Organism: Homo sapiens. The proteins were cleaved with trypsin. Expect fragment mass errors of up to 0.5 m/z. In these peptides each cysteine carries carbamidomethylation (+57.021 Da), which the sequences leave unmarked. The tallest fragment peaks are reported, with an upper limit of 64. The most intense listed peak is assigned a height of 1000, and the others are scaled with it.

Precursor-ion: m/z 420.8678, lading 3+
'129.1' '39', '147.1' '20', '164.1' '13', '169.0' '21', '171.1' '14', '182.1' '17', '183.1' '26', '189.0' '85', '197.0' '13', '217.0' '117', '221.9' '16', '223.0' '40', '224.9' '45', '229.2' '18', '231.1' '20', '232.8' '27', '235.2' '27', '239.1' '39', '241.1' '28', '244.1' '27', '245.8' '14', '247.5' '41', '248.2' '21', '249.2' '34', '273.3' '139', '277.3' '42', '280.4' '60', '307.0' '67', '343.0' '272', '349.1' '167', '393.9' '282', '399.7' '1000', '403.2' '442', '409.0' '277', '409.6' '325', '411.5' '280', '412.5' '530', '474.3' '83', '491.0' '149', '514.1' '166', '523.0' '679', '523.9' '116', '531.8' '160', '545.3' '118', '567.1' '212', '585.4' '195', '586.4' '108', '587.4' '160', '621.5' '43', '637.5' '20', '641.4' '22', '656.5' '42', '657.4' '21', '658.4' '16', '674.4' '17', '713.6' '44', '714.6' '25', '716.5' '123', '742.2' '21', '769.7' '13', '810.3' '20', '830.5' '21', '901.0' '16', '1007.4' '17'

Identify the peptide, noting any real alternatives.
SEKELENM[Oxidation]HK
Conf.: 0.99
Also possible: n/a

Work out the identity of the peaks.
ion	m/z
y8^2	523.0
y8^3	349.1
y8-H2O^2	514.1
b5 or y9^2	587.4
y4^2	273.3
b6	716.5
y4	545.3
b2	217.0
b4	474.3
y1-H2O	129.1
b7	830.5
y1	147.1
y5	674.4